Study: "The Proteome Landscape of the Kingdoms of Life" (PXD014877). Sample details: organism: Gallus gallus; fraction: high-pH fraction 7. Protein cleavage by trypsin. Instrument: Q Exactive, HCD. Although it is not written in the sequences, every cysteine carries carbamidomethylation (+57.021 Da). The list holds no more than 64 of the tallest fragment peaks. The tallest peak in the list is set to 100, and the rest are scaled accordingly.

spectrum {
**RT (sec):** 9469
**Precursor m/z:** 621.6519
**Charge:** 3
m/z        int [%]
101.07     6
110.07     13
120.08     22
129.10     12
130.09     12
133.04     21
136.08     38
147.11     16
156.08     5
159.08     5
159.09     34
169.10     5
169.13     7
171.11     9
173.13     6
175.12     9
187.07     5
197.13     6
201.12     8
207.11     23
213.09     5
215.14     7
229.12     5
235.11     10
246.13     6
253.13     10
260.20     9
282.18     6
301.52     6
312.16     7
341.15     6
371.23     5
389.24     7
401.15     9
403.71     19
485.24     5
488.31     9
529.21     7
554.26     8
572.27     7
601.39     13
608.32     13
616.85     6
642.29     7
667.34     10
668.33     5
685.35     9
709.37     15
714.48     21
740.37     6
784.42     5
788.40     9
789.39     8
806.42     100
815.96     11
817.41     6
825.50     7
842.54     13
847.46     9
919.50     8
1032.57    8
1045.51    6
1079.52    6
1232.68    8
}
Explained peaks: a1 = 101.07 | imm(F) = 120.08 | imm(C(cam)) = 133.04 | y1 = 175.12 | y7²⁺ = 403.71 | b4 = 485.24 | b5-H2O = 554.26 | b5 = 572.27 | y5 = 608.32 | b6-H2O = 667.34 | b6-NH3 = 668.33 | b6 = 685.35 | y6 = 709.37 | b7 = 784.42 | y7-H2O = 788.40 | y7-NH3 = 789.39 | y7 = 806.42 | y8 = 919.50 | y9 = 1079.52
Rank 1: QENLSIVCIPTSFQAR (0.99)
Error: -0.9 ppm | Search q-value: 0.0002 | Precursor neutral mass: 1861.934 Da | Residues whose order the peaks leave open: Q1-L4, S12-A15